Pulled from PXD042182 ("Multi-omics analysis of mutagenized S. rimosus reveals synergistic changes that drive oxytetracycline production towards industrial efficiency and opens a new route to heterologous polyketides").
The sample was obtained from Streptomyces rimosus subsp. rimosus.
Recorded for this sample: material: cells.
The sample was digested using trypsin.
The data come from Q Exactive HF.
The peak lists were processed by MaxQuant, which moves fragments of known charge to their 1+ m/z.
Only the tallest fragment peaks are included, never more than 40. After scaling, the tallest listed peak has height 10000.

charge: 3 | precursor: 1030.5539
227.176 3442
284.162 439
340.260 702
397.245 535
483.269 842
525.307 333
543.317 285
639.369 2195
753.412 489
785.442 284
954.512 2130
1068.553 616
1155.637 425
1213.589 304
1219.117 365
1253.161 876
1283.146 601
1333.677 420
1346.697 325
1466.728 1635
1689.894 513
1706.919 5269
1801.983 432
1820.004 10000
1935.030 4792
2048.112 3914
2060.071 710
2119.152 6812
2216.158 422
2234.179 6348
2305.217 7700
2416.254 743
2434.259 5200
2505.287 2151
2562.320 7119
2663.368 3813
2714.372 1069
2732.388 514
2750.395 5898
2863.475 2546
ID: ILLSTGAEADALDLPAGVTVIDVTDRPGPGR (0.99)
Elemental formula: C134H225N37O46; Mass error: -0.2 ppm; Explained intensity: 91%; Cleavages seen: 16 of 30; Order taken from the database: P15-D22, V23-D25, P27-R31
Interpreted peaks:
b2: 227.176
b3: 340.260
y5: 483.269
internal PAGVTV: 525.307
y6: 639.369
b8: 785.442
y9: 954.512
y25(2+): 1253.161
b18-H2O: 1689.894
y17: 1706.919
y18-H2O: 1801.983
y18: 1820.004
y19: 1935.030
y20: 2048.112
y21: 2119.152
y22-H2O: 2216.158
y22: 2234.179
y23: 2305.217
y24-H2O: 2416.254
y24: 2434.259
y25: 2505.287
y26: 2562.320
y27: 2663.368
y28-H2O: 2732.388
y28: 2750.395
y29: 2863.475